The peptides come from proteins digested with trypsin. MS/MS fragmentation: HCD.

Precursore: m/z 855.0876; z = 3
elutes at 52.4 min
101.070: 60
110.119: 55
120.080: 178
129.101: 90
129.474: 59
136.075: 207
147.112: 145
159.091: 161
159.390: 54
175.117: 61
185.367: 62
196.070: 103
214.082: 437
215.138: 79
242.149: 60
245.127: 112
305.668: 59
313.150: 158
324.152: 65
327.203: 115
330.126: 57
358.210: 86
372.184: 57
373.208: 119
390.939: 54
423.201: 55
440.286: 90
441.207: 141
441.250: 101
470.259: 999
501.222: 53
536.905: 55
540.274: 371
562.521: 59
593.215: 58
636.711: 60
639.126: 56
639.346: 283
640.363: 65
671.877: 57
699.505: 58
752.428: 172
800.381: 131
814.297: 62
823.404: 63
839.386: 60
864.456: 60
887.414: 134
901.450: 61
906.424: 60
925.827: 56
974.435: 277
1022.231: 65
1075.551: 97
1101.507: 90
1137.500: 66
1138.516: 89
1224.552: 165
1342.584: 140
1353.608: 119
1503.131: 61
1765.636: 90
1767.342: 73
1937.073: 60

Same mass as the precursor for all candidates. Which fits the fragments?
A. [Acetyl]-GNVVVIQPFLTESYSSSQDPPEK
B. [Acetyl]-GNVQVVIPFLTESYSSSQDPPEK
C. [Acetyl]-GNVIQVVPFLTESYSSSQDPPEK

B fits best. Matched b and y fragment ions: 12 for A, 15 for B and 12 for C.

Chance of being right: 99%
Fragment matches: 470.259 is y_4 | 214.082 is b_2 | 540.274 is b_5 | 639.346 is b_6 | 974.435 is y_9 | 136.075 is immonium Y | 120.080 is immonium F | 752.428 is b_7 | 1224.552 is y_11 | 313.150 is b_3 | 147.112 is y_1 | 441.207 is b_4 | 887.414 is y_8 | 800.381 is y_7 | 373.208 is y_3 | 327.203 is internal-VQV | 245.127 is internal-PF | 196.070 is b_2-H2O | 129.101 is y_1-H2O | 440.286 is internal-QVVI | 358.210 is internal-IPF | 215.138 is internal-LT | 1137.500 is y_10 | 324.152 is internal-PPE | 906.424 is y_16++ | 101.070 is immonium Q | 423.201 is b_4-H2O